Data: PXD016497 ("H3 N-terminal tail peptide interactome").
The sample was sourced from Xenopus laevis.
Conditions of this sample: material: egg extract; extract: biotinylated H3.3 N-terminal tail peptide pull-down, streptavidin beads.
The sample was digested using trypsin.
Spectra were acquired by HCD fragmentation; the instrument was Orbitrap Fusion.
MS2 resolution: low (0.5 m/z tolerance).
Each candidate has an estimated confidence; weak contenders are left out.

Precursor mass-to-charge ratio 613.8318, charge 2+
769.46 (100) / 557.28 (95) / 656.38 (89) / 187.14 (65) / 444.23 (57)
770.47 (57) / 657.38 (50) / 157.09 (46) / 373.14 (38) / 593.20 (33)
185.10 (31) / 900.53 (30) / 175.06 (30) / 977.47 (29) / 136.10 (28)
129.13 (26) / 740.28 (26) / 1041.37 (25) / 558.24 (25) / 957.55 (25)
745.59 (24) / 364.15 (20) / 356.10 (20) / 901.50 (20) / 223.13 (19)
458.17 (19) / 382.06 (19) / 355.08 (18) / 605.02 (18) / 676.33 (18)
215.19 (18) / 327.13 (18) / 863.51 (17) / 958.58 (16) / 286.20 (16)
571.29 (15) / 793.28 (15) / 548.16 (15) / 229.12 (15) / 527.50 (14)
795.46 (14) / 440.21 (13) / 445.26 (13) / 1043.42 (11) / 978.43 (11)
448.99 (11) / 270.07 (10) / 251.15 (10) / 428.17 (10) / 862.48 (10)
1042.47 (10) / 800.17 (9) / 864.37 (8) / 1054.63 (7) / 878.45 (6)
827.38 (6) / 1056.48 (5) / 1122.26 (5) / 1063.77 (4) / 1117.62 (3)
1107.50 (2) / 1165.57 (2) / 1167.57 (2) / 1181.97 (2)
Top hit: DGPGMLVLAPTR (99%)
Modified residues: none; Chemical formula: C53H91N15O16S; Calculated monoisotopic mass: 1225.6489 Da; Precursor error: +0.1 ppm; Species: Xenopus laevis; Precursor neutral mass: 1225.649 Da
Ions assigned: 769.46 -> y7+, 557.28 -> y5+, 656.38 -> y6+, 444.23 -> y4+, 770.47 -> y7+ isotope, 657.38 -> y6+ isotope, 157.09 -> y1-H2O+, 373.14 -> y3+, 900.53 -> y8+, 175.06 -> y1+, 558.24 -> y5+ isotope, 957.55 -> y9+, 356.10 -> y3-NH3+, 901.50 -> y8+ isotope, 458.17 -> b5+, 355.08 -> y3-H2O+, 605.02 -> prec-H2O++, 327.13 -> b4+, 958.58 -> y9+ isotope, 571.29 -> b6+, 440.21 -> b5-H2O+, 445.26 -> y4+ isotope, 270.07 -> b3+, 1054.63 -> y10+